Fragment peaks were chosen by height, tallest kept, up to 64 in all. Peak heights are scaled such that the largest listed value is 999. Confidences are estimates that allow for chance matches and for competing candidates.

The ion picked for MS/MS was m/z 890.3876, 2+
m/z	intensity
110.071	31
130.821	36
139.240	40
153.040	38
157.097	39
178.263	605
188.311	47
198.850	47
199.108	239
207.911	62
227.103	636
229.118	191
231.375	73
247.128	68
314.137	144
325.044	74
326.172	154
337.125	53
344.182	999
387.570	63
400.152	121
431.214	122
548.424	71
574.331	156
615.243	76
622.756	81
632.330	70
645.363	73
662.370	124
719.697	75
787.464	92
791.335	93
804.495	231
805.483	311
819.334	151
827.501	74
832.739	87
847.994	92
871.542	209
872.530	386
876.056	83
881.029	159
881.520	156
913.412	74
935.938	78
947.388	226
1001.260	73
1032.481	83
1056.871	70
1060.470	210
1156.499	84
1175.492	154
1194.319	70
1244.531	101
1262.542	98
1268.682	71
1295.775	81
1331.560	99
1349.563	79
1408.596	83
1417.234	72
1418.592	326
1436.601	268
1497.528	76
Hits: {"MMHGGTGFAGIDSSSPEV": "99%"}
Mods: none
Calculated monoisotopic mass: 1778.7604 Da
Precursor error: +0.2 ppm
Cleavages seen: 10 of 17
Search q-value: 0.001
Taxon: Homo sapiens
Measured neutral mass: 1778.761 Da
Peak labels: y2 (247.128), y3 (344.182), y4 (431.214), b3 (400.152), b6 (615.243), b8 (819.334), b10 (947.388), b11 (1060.470), b12 (1175.492), b13 (1262.542), b14 (1349.563), b15 (1436.601), y2-H2O (229.118), y3-H2O (326.172), b13-H2O (1244.531), b13-H2O^2 (622.756), b14-H2O (1331.560), b15-H2O (1418.592), a8 (791.335), a11 (1032.481), a15 (1408.596), internal SPE (314.137), imm H (110.071)

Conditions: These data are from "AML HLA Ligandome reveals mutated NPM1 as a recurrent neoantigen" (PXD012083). The biological source of the sample is Homo sapiens. Experimental condition: clinical group: acute myeloid leukemia; extract: HLA-bound peptides (immunoprecipitation). Digestion enzyme: none used. Fragmentation was done with HCD.